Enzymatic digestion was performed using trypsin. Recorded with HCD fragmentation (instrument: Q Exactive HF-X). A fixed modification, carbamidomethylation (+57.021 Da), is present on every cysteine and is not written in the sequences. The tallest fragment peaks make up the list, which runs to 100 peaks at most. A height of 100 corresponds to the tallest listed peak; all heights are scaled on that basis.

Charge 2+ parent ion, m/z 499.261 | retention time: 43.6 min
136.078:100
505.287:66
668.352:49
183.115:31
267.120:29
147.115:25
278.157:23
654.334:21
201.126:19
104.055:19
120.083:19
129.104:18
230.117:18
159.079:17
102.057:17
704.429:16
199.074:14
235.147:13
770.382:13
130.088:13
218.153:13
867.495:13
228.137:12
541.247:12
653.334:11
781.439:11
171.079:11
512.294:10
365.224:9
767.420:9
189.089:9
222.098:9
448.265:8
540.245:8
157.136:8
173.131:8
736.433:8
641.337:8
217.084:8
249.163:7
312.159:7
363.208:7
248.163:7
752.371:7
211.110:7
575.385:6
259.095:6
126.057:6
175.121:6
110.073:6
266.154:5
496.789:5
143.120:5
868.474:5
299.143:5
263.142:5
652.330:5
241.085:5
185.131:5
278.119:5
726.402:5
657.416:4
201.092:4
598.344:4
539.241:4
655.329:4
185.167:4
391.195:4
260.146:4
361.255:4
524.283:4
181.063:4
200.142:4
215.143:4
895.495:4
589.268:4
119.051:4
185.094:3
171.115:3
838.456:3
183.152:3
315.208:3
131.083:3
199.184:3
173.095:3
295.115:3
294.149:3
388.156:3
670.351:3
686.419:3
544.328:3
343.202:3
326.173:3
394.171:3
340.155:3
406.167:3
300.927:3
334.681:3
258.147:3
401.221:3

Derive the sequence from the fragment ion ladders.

Neutral mass 996.507 Da (precursor m/z 499.261, 2+).

y ladder, read from the C-terminal end, beginning with water plus a proton (19.018):
y1 147.115: +128.097 = K
y2 278.157: +131.042 = M
y4 448.265: +170.108 = possibly A + V, or G + L/I
y5 505.287: +57.022 = G
y6 668.352: +163.065 = Y
y7 781.439: +113.087 = L/I
y8 868.474: +87.035 = S
What is left from the last y ion to MH+: 129.04 = E

Reading, N- to C-terminus: ESLYG(170.108 Da)MK (unresolved stretches are given as masses). L stands for leucine or isoleucine, which have the same mass.

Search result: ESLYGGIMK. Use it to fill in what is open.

170.108 Da is GI, whose residues add up to 170.106.
The peptide's calculated mass is 996.495 Da.

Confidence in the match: very strong
Fragment assignments:
102.057 a1
104.055 imm(M)
129.104 y1-18
130.088 y1-17
136.078 imm(Y)
147.115 y1
189.089 a2
199.074 b2-18
217.084 b2
228.137 int GGI
260.146 y2-18
278.119 int YGG
278.157 y2
312.159 b3-18
334.681 y6(2+)
448.265 y4
505.287 y5
589.268 b6-18
668.352 y6
781.439 y7
868.474 y8